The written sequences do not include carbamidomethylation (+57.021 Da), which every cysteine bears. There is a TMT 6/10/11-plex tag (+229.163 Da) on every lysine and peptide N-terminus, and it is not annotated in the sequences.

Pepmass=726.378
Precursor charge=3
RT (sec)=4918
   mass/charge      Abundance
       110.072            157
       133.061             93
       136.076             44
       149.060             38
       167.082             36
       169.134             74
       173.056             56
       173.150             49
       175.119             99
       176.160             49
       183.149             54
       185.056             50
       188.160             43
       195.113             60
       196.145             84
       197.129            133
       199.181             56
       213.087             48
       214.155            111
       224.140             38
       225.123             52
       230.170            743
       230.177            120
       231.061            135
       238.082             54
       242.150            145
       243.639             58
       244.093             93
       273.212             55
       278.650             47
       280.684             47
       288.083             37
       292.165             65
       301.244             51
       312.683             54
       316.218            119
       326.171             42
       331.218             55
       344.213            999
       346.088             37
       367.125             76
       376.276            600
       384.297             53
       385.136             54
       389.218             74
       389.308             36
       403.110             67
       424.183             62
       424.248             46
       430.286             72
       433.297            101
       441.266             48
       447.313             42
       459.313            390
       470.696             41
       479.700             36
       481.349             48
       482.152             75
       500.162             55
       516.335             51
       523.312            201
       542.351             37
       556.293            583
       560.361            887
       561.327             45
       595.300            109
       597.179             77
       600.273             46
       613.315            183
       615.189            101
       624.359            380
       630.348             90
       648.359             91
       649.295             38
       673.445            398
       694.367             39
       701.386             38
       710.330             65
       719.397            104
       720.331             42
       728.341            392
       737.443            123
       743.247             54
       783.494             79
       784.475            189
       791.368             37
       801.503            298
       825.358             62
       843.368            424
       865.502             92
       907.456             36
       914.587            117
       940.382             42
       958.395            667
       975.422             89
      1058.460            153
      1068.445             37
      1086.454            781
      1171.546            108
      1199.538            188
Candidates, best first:
1) NPDGDDDQLIQITM[Oxidation]K (near certain, 99%)
Modified residues: oxidation on M14 | Monoisotopic mass: 2176.1087 Da | Taxon: Homo sapiens
Fragment assignments: internal DG 173.06 | internal PD 213.09 | internal QL-CO 214.16 | intact tag 230.17 | internal DD 231.06 | internal QL 242.15 | internal DQ 244.09 | y3-CH4SO(2+) 280.68 | internal DGD 288.08 | y3(2+) 312.68 | a1 316.22 | b1 344.21 | internal DDD 346.09 | y1 376.28 | internal PDGD 385.14 | internal DGDD 403.11 | y5-H2O(2+) 424.25 | b2 441.27 | y2-CH4SO 459.31 | internal PDGDD 500.16 | y2 523.31 | b3 556.29 | y3-CH4SO 560.36 | b4-H2O 595.30 | b4 613.32 | internal PDGDDD 615.19 | y3 624.36 | y4-CH4SO 673.45 | b5-H2O 710.33 | b5 728.34 | y4 737.44 | y5-CH4SO 801.50 | b6-H2O 825.36 | b6 843.37 | y5 865.50 | y6-CH4SO 914.59 | b7-H2O 940.38 | b7 958.40 | a8 1058.46 | b8-H2O 1068.45 | b8 1086.45 | a9 1171.55 | b9 1199.54

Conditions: The sample under study is from Homo sapiens. Recorded for this sample: run type: fraction series; material: cells; fraction: 3. The proteins had been digested by trypsin. Instrument = Q Exactive HF; fragmentation = HCD.